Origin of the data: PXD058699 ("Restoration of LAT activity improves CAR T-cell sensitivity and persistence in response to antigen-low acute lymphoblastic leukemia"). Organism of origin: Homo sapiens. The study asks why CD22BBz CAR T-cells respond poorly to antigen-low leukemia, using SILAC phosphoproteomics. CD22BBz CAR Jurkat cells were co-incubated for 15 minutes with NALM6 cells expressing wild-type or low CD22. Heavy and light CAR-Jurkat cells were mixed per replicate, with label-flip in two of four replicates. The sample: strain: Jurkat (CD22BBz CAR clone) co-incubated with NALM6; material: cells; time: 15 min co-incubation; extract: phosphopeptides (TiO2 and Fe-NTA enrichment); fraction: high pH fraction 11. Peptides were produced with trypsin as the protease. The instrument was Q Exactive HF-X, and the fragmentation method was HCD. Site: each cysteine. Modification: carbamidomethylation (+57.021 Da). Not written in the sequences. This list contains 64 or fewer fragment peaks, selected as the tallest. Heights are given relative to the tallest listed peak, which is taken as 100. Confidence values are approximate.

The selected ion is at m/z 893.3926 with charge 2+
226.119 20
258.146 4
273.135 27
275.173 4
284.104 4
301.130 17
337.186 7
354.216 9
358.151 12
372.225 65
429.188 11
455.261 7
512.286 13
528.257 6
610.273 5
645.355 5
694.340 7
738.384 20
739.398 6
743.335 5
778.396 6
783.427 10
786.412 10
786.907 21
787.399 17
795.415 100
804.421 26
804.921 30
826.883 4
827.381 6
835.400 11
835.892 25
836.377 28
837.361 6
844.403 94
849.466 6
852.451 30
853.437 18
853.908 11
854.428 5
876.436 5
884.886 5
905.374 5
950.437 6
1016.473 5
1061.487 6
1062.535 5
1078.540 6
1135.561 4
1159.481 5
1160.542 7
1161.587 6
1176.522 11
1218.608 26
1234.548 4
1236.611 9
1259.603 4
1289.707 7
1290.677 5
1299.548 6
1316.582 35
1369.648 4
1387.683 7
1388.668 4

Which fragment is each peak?
y2 275.173, y3 372.225, y13^2+ 743.335, y14^2+ 836.377, b2 301.130, b3 358.151, b4 429.188, b5 528.257, b7 783.427, b8 950.437, b10 1176.522, y2-17 258.146, y3-18 354.216, y4-98 455.261, y5-98 512.286, y7-98 738.384, y8-98 905.374, y9-98 1061.487, y10-98 1160.542, y11-98 1259.603, y13-98 1387.683, y13-98^2+ 694.340, b2-17 284.104, b8-98 852.451, b10-98 1078.540, b10-17 1159.481, b11-98 1135.561, b12-98 1316.582, a2 273.135, precursor-98^2+ 844.403, precursor-17^2+ 884.886, internal PQ 226.119

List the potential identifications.
NWGAVVRS(+79.97)PEGT(+79.97)PQK (99%)

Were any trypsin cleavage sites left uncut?
n = 1; after R7.

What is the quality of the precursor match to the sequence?
Calculated m/z: 893.3897; error: +3.3 ppm.

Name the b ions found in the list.
b2, b3, b4, b5, b7, b8 and b10.